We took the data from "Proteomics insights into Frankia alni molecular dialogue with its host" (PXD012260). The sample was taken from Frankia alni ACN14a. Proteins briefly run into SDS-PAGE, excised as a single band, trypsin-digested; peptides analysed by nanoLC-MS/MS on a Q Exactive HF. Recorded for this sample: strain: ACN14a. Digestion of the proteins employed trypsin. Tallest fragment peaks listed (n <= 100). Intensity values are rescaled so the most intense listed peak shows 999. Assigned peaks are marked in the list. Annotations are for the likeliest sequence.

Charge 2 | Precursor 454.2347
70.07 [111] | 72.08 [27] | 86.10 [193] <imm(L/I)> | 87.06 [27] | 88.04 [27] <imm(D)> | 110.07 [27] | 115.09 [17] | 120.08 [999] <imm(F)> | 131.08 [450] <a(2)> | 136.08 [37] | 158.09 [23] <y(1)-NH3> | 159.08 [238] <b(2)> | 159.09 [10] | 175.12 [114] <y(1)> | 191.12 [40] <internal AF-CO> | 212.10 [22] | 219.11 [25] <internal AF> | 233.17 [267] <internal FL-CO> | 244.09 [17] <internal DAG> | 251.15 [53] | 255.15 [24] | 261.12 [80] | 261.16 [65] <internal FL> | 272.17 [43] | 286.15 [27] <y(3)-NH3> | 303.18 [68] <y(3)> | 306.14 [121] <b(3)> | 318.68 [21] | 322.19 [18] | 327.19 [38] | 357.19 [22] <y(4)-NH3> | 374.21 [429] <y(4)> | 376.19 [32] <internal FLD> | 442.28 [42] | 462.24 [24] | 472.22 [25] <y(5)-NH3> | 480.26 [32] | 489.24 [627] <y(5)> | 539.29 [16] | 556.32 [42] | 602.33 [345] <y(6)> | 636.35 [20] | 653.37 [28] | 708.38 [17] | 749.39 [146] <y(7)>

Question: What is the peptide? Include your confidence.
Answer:
- SAFLDAGAR: 99%